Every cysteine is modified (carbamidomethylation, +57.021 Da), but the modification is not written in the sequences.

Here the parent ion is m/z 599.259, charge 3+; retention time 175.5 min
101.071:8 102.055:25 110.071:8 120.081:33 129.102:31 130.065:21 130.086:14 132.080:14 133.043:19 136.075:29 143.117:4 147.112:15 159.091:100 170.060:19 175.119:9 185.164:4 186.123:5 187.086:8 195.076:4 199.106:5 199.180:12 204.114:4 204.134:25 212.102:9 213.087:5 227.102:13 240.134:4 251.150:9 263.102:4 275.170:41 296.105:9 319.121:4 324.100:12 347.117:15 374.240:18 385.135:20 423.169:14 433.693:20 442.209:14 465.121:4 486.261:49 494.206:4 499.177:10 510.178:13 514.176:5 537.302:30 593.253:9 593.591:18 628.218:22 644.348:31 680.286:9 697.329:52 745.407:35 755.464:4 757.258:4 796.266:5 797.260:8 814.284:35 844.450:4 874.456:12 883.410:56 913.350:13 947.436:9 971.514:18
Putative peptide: NPDGDEEGVWCYVAGK
Conf.: 99%
PTMs: only the fixed ones
Monoisotopic mass: 1794.7519 Da
Cleavages seen: 12 of 15
Source protein: Prothrombin (F2, P00734)
Order taken from the database: N1-P2, D3-D5
What each peak is: imm(E) 102.055, y1-H2O 129.102, y1-NH3 130.086, imm(C(cam)) 133.043, imm(Y) 136.075, y1 147.112, imm(W) 159.091, y2-H2O 186.123, b2-NH3 195.076, y2 204.134, b2 212.102, internal-PD 213.087, y3 275.170, internal-CY-CO 296.105, internal-WC-CO 319.121, internal-CY 324.100, internal-WC 347.117, y4 374.240, internal-PDGD 385.135, internal-CYV 423.169, y7-NH3^2+ 433.693, y7^2+ 442.209, internal-CYVA 494.206, b5 499.177, internal-WCY 510.178, internal-PDGDE 514.176, y5 537.302, precursor-H2O^3+ 593.253, precursor-H2O^3+ isotope 593.591, b6 628.218, y6 697.329, b7 757.258, b8-H2O 796.266, b8-NH3 797.260, b8 814.284, y7 883.410, b9 913.350

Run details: Species sampled: Homo sapiens. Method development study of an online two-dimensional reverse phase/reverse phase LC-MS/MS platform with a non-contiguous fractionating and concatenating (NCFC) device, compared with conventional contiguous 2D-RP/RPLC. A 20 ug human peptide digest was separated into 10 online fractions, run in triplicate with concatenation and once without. enzyme=trypsin. MS/MS fragmentation: HCD.